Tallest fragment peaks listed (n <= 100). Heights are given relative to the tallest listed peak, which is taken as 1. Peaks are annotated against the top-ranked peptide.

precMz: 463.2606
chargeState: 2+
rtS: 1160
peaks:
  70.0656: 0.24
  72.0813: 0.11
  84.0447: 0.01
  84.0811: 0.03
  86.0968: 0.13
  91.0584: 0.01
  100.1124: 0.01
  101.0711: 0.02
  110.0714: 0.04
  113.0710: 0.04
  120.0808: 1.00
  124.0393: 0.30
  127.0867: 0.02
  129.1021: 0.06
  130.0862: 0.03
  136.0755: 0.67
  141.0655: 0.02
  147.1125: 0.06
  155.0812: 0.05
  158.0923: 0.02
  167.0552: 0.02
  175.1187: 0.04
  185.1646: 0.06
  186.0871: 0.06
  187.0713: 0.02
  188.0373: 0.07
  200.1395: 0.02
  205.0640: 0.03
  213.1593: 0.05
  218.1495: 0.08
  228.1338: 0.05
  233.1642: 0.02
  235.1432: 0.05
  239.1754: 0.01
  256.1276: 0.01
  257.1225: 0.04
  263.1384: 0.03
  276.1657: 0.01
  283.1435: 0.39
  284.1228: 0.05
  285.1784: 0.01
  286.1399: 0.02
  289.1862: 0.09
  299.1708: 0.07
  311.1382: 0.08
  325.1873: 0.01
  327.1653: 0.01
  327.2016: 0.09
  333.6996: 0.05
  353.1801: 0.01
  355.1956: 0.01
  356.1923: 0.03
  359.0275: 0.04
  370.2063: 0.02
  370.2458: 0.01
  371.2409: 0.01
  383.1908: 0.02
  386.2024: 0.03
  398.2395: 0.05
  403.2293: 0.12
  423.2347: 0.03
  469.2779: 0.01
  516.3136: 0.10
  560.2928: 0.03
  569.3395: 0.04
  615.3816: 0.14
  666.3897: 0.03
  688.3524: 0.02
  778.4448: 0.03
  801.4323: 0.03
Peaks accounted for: 147.1125 -> y1+, 218.1495 -> y2+, 289.1862 -> y3+, 403.2293 -> y4+, 516.3136 -> y5+, 615.3816 -> y6+, 778.4448 -> y7+, 311.1382 -> b2+, 129.1021 -> y1-H2O+, 130.0862 -> y1-NH3+, 200.1395 -> y2-H2O+, 386.2024 -> y4-NH3+, 283.1435 -> a2+, 158.0923 -> internal NA-CO, 185.1646 -> internal VI-CO, 186.0871 -> internal NA, 213.1593 -> internal VI, 228.1338 -> internal IN, 235.1432 -> internal YV-CO, 257.1225 -> internal NAA, 263.1384 -> internal YV, 299.1708 -> internal INA, 327.2016 -> internal VIN, 370.2063 -> internal INAA, 398.2395 -> internal VINA, 72.0813 -> imm(V), 84.0811 -> imm(K-NH3), 86.0968 -> imm(L/I), 120.0808 -> imm(F), 136.0755 -> imm(Y)
Best candidate: FYVINAAK (very high, 99%)
Formula: C45H68N10O11
Share of listed intensity explained: 72%
Cleavages seen: 7 of 7
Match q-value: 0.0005
Stretches of unproven order: none

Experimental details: Three runs acquired in data-dependent mode are present. The enzyme used for digestion was trypsin. The data were collected using HCD fragmentation.